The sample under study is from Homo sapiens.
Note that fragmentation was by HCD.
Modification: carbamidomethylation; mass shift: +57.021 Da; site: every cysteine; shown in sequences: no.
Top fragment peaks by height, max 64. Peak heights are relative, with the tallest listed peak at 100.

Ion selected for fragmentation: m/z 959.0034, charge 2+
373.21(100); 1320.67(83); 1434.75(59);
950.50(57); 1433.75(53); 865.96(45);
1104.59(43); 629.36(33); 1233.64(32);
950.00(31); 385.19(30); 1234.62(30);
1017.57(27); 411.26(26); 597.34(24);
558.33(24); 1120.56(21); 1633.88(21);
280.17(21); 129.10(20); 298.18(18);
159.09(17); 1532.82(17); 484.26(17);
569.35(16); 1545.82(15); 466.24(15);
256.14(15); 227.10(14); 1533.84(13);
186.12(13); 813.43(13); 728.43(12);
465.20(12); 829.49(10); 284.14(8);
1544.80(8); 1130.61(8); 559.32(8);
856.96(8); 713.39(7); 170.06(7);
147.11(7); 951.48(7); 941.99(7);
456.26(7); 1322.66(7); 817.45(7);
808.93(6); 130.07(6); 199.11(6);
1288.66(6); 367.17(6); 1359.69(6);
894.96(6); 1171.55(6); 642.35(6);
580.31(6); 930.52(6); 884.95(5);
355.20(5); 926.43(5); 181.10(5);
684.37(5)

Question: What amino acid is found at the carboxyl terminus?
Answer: Residue: lysine (K).

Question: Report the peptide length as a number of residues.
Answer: 18 residues long.

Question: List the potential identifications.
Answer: WPTVLSESSTTVAGKPEK [secure]

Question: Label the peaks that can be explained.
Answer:
147.11 y1
373.21 y3
558.33 y5
629.36 y6
728.43 y7
829.49 y8
930.52 y9
1017.57 y10
1104.59 y11
1233.64 y12
1320.67 y13
1433.75 y14
1532.82 y15
1633.88 y16
817.45 y16 2+
865.96 y17 2+
284.14 b2
385.19 b3
484.26 b4
597.34 b5
684.37 b6
813.43 b7
1288.66 b12
1359.69 b13
1544.80 b15
129.10 y1-H2O
355.20 y3-H2O
808.93 y16-NH3 2+
856.96 y17-H2O 2+
367.17 b3-H2O
466.24 b4-H2O
1171.55 b11-H2O
256.14 a2
456.26 a4
569.35 a5
950.00 prec-H2O 2+
950.50 prec-NH3 2+
181.10 internal PT-H2O
186.12 internal GK
199.11 internal PT
227.10 internal PE
280.17 internal PTV-H2O
298.18 internal PTV
411.26 internal PTVL
159.09 immonium W
1434.75 y14 iso1

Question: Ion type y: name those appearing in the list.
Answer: y1, y3, y5, y6, y7, y8, y9, y10, y11, y12, y13, y14, y15, y16 and y17.

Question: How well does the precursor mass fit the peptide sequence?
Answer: Error in ppm: +1.6 (calculated m/z 959.0018).